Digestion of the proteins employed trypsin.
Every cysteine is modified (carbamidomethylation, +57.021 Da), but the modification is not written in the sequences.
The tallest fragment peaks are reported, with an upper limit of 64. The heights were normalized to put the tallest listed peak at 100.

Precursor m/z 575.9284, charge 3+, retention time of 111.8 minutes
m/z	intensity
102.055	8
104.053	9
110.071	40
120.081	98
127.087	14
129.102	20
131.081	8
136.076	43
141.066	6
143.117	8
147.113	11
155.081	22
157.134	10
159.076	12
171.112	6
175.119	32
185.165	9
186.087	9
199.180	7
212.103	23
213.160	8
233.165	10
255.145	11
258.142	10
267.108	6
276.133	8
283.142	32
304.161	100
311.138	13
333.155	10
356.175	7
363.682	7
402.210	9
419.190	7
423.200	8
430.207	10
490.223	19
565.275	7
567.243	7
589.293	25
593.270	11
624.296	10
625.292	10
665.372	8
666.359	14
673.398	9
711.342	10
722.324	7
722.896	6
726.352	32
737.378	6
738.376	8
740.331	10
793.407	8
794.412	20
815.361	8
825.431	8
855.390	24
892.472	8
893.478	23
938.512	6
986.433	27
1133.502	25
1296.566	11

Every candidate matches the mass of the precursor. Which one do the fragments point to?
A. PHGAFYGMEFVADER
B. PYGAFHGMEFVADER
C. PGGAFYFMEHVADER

Option: C; peptide: PGGAFYFMEHVADER. Matching the b and y ions to the spectrum gives 5 for A, 5 for B and 17 for C.

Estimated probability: 0.99
Ions assigned: 175.12 [y1], 304.16 [y2], 419.19 [y3], 490.22 [y4], 589.29 [y5], 726.35 [y6], 363.68 [y6++], 855.39 [y7], 986.43 [y8], 1133.50 [y9], 1296.57 [y10], 722.32 [y11++], 155.08 [b2], 212.10 [b3], 283.14 [b4], 430.21 [b5], 593.27 [b6], 127.09 [a2], 255.15 [a4], 402.21 [a5], 565.28 [a6], 143.12 [int. VA-CO], 171.11 [int. VA], 186.09 [int. GGA], 267.11 [int. EH], 276.13 [int. GAF], 311.14 [int. FY], 333.16 [int. GGAF], 423.20 [int. HVAD], 102.06 [imm E], 104.05 [imm M], 110.07 [imm H], 120.08 [imm F], 136.08 [imm Y]